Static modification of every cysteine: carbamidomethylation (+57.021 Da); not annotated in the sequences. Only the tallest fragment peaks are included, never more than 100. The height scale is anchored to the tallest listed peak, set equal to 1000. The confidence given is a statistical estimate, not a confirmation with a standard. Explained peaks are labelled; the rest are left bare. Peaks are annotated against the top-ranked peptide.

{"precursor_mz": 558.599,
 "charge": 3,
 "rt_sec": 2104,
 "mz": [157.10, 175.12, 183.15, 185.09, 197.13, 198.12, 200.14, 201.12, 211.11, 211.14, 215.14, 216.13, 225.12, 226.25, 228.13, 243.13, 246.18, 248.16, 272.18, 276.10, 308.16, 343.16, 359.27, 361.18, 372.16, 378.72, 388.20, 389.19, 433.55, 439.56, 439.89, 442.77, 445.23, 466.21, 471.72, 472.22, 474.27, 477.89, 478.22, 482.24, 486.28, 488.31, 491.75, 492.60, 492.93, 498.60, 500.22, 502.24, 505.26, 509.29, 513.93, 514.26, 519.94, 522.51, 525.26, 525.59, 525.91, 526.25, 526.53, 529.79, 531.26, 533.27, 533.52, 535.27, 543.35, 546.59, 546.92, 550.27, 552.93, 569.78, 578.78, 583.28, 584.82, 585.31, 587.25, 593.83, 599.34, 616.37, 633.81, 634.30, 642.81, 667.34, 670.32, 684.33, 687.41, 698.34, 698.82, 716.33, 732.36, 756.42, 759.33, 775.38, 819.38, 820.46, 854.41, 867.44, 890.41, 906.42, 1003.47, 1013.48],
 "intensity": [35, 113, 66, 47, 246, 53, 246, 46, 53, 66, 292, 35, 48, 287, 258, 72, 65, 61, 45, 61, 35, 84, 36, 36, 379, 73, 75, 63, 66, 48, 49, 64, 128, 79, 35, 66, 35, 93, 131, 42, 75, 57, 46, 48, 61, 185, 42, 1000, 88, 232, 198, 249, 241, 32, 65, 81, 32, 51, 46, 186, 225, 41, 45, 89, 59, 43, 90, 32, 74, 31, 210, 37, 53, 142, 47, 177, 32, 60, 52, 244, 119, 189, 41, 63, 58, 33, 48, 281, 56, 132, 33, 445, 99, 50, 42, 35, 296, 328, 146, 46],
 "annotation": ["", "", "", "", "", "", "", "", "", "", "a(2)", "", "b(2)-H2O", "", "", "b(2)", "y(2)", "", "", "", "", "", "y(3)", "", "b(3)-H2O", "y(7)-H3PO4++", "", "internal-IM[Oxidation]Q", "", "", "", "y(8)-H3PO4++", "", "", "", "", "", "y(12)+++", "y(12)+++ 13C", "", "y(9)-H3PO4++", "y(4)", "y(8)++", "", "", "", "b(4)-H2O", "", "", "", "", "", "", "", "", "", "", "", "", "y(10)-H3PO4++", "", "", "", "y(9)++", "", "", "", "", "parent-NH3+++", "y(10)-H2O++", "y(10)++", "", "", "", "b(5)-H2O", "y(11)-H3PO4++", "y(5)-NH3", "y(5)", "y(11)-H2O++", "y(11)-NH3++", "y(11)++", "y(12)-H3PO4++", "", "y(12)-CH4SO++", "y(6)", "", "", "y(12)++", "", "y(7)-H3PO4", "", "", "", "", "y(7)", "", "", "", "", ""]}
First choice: EIM[Oxidation]QSSKS[Phospho]AQELVK, 99%
Chemical formula: C66H117N18O28PS; Share of listed intensity explained: 32%; Measured neutral mass: 1672.775 Da; Order not shown by the fragments: E1-I2, V13-K14

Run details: Sample organism: Arabidopsis thaliana. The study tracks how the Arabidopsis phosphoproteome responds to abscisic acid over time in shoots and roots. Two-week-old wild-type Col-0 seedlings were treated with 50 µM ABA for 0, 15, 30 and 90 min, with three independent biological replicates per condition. Phosphopeptides enriched by HAMMOC (hydroxy acid-modified metal oxide chromatography); label-free quantification by data-dependent acquisition on a Q Exactive. Conditions of this sample: strain: Col-0; genotype: wild type; material: root; treatment: abscisic acid (ABA); dose: 50 µM; time: 0 min; extract: phosphopeptide enrichment (HAMMOC). The sample was digested using trypsin. Run on Q Exactive, fragmented with HCD.